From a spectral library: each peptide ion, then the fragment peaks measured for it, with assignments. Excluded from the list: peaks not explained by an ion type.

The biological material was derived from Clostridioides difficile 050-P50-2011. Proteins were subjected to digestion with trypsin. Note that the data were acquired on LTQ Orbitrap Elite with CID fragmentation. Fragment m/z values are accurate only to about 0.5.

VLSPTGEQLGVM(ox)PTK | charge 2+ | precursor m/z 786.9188
345.3 40 y3
492.4 92 y4
588.9 49 y11 2+
628.5 98 y12-H2O 2+
637.5 999 y12 2+
648.5 105 y6
672.1 453 y13-H2O 2+
681.1 737 y13 2+
812.5 30 b8
964.6 52 b10-H2O
1075.7 37 y10
1081.8 68 b11
1228.7 97 b12
1229.7 53 b12 isotope
1255.7 26 y12-H2O
1273.8 85 y12
1360.8 60 y13
Certainty: 0.99